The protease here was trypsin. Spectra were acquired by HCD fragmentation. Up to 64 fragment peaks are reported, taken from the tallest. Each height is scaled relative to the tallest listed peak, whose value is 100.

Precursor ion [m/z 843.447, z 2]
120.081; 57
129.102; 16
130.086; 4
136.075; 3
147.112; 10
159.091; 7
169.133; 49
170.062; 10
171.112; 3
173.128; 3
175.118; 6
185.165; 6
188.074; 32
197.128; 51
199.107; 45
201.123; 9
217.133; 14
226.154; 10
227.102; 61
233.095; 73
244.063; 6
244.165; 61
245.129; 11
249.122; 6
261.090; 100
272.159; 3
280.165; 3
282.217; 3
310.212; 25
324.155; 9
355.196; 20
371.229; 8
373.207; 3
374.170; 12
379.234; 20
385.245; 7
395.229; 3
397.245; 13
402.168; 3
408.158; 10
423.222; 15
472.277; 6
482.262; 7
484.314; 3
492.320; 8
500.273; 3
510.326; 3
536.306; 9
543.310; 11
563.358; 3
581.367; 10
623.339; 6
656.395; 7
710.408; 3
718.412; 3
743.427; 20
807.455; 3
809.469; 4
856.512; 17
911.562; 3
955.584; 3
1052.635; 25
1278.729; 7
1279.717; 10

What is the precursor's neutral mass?
Applying (m/z − 1.00728) × 2 yields 1684.879 Da.

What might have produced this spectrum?
MEFPEPVISIAVEPK
How sure: confident, 99%
Not ruled out: -

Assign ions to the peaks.
120.08 [imm. F] | 129.10 [y1-18] | 130.09 [y1-17] | 147.11 [y1] | 169.13 [internal-PV-28] | 171.11 [internal-AV] | 173.13 [internal-IS-28] | 197.13 [internal-PV] | 199.11 [internal-PE-28] | 201.12 [internal-IS] | 217.13 [internal-FP-28] | 226.15 [y2-18] | 227.10 [internal-PE] | 233.10 [a2] | 244.17 [y2] | 245.13 [internal-FP] | 261.09 [b2] | 272.16 [internal-SIA] | 310.21 [internal-PVI] | 324.16 [internal-PEP] | 355.20 [y3-18] | 371.23 [internal-SIAV] | 373.21 [y3] | 374.17 [internal-EFP] | 385.25 [internal-ISIA] | 397.25 [internal-PVIS] | 408.16 [b3] | 423.22 [internal-PEPV] | 472.28 [y4] | 510.33 [internal-PVISI] | 536.31 [internal-PEPVI] | 543.31 [y5] | 581.37 [internal-PVISIA] | 623.34 [internal-PEPVIS] | 656.40 [y6] | 743.43 [y7] | 856.51 [y8] | 955.58 [y9] | 1052.64 [y10] | 1278.73 [y12]

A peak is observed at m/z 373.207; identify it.
The peak at m/z 373.207 is y3: the last 3 residues (EPK), charge 1+.

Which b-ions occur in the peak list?
b2 and b3.

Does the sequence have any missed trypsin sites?
There are none.